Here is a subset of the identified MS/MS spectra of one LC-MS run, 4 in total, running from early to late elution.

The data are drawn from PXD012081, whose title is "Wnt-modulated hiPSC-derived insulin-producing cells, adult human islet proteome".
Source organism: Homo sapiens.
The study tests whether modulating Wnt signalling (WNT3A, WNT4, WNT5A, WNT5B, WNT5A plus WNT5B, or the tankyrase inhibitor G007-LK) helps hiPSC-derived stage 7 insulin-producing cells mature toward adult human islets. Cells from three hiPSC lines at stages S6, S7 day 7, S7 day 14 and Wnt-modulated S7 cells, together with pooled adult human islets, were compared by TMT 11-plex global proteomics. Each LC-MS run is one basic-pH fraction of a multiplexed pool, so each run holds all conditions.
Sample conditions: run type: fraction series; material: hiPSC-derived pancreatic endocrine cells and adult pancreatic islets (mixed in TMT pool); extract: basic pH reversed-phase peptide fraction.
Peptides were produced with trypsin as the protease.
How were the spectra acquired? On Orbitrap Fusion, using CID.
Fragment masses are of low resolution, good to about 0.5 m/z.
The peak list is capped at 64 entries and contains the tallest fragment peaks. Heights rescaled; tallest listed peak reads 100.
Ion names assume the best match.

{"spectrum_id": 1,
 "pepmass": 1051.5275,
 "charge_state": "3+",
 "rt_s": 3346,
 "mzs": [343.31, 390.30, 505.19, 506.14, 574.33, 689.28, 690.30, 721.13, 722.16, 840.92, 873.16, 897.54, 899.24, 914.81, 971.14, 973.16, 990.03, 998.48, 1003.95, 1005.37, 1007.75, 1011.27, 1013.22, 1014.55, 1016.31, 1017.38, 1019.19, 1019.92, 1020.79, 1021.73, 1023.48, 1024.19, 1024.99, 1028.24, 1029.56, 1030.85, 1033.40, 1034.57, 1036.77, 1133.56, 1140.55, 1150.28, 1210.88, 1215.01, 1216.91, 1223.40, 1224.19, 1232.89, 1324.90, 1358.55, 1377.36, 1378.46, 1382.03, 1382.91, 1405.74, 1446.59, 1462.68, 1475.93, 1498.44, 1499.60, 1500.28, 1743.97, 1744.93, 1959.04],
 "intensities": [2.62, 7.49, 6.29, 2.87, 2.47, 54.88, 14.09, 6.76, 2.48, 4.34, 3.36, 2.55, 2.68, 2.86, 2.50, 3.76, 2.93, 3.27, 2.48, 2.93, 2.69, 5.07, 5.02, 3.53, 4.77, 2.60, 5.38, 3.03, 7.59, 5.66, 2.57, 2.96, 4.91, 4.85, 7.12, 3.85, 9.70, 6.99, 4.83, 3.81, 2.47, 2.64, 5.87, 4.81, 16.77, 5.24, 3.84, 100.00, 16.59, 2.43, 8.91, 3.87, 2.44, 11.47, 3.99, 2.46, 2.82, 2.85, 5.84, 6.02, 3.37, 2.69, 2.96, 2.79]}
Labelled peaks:
y_3+: 390.30
y_4+: 505.19
y_10+: 1377.36
y_21++: 1232.89
y_25++: 1405.74
b_1+: 343.31
b_4+: 574.33
b_5+: 689.28
b_12+: 1358.55
b_20++: 1216.91
b_22++: 1324.90
b_23++: 1382.03
a_9+: 1033.40
y_4+ 13C: 506.14
b_5+ 13C: 690.30
y_10+ 13C: 1378.46
Sequence: [TMT6plex]-LSSGDPSTSPSLSQTTPSK[TMT6plex]DTDDQSR, 0.90
Chemical formula: C123[13C]8H216N34[15N]2O53 | Backbone bonds with an ion: 8 of 25 | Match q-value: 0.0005 | Neutral mass: 3151.561 Da

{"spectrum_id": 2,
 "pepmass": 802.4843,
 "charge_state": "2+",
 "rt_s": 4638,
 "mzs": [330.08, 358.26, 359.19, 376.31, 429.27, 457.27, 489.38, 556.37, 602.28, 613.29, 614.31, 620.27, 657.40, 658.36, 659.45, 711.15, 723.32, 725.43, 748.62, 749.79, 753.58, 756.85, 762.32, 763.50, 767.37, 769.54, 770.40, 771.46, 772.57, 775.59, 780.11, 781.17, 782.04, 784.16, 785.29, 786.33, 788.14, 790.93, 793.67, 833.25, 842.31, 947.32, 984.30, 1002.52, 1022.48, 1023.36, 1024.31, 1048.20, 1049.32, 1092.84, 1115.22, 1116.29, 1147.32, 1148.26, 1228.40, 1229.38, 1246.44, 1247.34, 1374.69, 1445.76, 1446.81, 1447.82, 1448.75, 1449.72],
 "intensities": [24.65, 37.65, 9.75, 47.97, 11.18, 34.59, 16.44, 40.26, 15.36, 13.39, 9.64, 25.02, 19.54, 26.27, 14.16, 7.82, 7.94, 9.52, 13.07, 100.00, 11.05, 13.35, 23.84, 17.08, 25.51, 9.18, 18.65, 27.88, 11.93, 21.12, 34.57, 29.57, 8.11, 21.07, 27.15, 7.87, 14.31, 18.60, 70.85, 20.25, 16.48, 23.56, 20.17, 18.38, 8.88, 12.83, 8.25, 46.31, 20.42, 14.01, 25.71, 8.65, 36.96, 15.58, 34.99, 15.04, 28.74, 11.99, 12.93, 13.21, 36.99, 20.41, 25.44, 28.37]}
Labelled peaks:
y_1+: 376.31
y_2+: 489.38
y_3+: 602.28
y_4+: 762.32
y_5+: 833.25
y_6+: 947.32
y_7+: 1048.20
y_8+: 1147.32
y_9+: 1246.44
b_2+: 457.27
b_3+: 556.37
b_4+: 657.40
b_5+: 771.46
b_6+: 842.31
b_7+: 1002.52
b_9+: 1228.40
b_7-H2O+: 984.30
a_1+: 330.08
a_2+: 429.27
b_1+ or y_1-H2O+: 358.26
p-H2O++: 793.67
b_5+ 13C: 772.57
y_7+ 13C: 1049.32
y_8+ 13C: 1148.26
b_9+ 13C: 1229.38
y_9+ 13C: 1247.34
Sequence: [TMT6plex]-QVVTNAC[Carbamidomethyl]LIK[TMT6plex], 0.99
Chemical formula: C65[13C]8H128N16[15N]2O19S | Backbone bonds with an ion: 9 of 9 | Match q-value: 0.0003 | Neutral mass: 1602.954 Da

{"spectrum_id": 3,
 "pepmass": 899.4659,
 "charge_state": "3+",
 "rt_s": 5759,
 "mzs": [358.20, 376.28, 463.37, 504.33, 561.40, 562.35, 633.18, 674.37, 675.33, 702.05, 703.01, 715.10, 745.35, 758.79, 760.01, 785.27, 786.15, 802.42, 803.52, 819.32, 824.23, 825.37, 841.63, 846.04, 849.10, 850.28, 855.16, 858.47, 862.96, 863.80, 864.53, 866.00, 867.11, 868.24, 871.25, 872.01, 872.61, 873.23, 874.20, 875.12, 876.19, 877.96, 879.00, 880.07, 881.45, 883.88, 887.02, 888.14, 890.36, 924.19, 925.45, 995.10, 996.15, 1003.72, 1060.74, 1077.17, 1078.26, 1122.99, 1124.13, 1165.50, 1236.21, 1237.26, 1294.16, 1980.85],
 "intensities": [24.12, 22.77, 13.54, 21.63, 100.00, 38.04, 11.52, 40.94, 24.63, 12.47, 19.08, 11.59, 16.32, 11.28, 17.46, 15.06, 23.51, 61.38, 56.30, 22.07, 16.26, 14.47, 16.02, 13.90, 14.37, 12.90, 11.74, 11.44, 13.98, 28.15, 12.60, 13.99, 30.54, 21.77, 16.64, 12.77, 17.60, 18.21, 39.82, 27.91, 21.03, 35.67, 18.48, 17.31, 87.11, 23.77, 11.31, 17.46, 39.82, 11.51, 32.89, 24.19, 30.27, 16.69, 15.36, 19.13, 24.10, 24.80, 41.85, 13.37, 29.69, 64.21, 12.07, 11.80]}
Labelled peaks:
y_1+: 376.28
y_2+: 463.37
y_5+: 819.32
y_15-H2O++: 925.45
b_14-H2O++: 866.00
b_16-H2O++: 995.10
b_4++ or y_1-H2O+: 358.20
Sequence: [TMT6plex]-TIRDNFGGGNTAWEEENLSK[TMT6plex], 0.90
Chemical formula: C111[13C]8H184N30[15N]2O39 | Backbone bonds with an ion: 3 of 19 | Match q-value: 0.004 | Neutral mass: 2695.376 Da

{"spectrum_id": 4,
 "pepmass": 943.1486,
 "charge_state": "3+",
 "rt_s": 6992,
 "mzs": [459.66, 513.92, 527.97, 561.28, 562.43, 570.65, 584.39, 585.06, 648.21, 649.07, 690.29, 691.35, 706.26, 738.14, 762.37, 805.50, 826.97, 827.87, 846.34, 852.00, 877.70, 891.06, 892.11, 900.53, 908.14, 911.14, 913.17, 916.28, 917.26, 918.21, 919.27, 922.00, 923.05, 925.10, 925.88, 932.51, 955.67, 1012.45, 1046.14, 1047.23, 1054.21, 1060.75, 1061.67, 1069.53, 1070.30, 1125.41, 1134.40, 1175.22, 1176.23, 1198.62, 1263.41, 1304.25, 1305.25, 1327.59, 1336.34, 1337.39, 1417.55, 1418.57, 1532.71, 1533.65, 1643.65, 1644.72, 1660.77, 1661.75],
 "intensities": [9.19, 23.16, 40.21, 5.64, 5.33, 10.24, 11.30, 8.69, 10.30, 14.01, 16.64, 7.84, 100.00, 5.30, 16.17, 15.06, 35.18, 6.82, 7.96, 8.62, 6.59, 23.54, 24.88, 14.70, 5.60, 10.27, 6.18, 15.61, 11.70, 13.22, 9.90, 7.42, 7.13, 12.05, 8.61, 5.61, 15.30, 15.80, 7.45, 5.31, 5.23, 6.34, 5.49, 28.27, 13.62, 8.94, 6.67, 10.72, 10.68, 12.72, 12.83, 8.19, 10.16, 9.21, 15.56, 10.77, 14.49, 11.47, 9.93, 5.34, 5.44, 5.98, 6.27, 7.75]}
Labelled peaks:
y_5+: 561.28
y_6+: 690.29
y_7+: 805.50
y_8+: 918.21
y_10+: 1175.22
y_11+: 1304.25
y_12+: 1417.55
y_13+: 1532.71
y_14+: 1660.77
b_3+: 846.34
b_5++: 527.97
b_6++: 584.39
b_7++: 648.21
b_8++: 706.26
b_9++: 762.37
b_10++: 826.97
b_13++: 1012.45
b_14++: 1069.53
b_15++: 1134.40
b_16++: 1198.62
b_17++: 1263.41
b_19++: 1327.59
y_14-NH3+: 1643.65
b_4-NH3+: 900.53
y_8++ or b_4++: 459.66
b_12++ or y_16++: 955.67
y_6+ 13C: 691.35
y_8+ 13C: 919.27
y_12+ 13C: 1418.57
y_13+ 13C: 1533.65
y_14-NH3+ 13C: 1644.72
y_14+ 13C: 1661.75
Sequence: [TMT6plex]-K[TMT6plex]MQAHIQDLEEQLDEEEGAR, 0.99
Chemical formula: C113[13C]8H197N31[15N]2O42S | Backbone bonds with an ion: 14 of 19 | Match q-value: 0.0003 | Neutral mass: 2826.424 Da